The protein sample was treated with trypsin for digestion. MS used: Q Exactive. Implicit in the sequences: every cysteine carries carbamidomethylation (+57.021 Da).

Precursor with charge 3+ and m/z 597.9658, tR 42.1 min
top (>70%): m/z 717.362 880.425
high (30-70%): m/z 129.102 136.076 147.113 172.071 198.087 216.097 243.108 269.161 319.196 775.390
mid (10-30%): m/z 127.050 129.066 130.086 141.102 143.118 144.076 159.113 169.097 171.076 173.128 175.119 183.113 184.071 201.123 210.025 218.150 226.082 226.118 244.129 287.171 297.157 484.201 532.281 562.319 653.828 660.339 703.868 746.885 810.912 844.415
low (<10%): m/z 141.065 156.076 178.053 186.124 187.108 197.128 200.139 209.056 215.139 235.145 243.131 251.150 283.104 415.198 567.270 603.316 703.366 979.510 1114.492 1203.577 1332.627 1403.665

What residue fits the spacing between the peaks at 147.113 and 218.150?
Peak-to-peak difference 71.037; matches alanine (A), residue mass 71.037.

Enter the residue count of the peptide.
19 amino acid residues.

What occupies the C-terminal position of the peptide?
Lysine (K)

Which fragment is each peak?
129.10 = y1-H2O, 130.09 = y1-NH3, 144.08 = a2, 147.11 = y1, 172.07 = b2, 198.09 = AGS-H2O internal, 200.14 = y2-H2O, 201.12 = y2-NH3, 216.10 = AGS internal, 218.15 = y2, 226.08 = b3-NH3, 226.12 = GSV-H2O internal, 243.11 = b3, 244.13 = GSV internal, 283.10 = b4-NH3, 319.20 = y3, 562.32 = y6, 653.83 = y13(2+), 703.37 = y14(2+), 746.89 = y15(2+), 775.39 = y16(2+), 810.91 = y17(2+)

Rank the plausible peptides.
* NGAGSVSRPSESTGSVTAK: firm, 99%

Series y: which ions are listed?
y1, y2, y3, y6, y13, y14, y15, y16 and y17.

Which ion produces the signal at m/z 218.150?
The annotation at m/z 218.150 is y2, which stands for the last 2 residues (AK), charge 1+.

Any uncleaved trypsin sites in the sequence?
Missed cleavages: none.